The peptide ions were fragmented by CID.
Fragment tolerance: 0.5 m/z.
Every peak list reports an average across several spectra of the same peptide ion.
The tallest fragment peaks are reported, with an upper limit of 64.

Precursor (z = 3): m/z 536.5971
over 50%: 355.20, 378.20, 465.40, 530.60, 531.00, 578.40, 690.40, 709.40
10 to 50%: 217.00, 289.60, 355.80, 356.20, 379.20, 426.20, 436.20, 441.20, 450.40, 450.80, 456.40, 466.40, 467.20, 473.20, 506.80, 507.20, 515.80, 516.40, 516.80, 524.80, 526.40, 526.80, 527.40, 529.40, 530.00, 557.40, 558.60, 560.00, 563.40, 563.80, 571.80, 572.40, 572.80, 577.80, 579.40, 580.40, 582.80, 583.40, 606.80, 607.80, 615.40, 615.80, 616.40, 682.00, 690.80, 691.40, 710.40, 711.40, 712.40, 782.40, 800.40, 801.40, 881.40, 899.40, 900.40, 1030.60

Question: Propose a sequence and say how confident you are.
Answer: DLSQIGDAVMISC(cam)AK (0.99)

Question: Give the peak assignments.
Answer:
355.20,y6(2+)
378.20,y3
379.20,y3+i
426.20,b4-18
450.40,b9(2+)
465.40,y4
466.40,y4+i
515.80,b10(2+)
526.40,y10(2+)
530.60,prec-18(3+)
557.40,b5
572.40,b11(2+)
578.40,y5
579.40,y5+i
582.80,y11(2+)
615.80,b12(2+)
690.40,y13(2+)
709.40,y6
710.40,y6+i
782.40,b8-18
800.40,b8
801.40,b8+i
899.40,b9
900.40,b9+i
1030.60,b10

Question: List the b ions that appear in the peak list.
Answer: b5, b8, b9, b10, b11 and b12.

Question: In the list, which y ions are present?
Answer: y3, y4, y5, y6, y10, y11 and y13.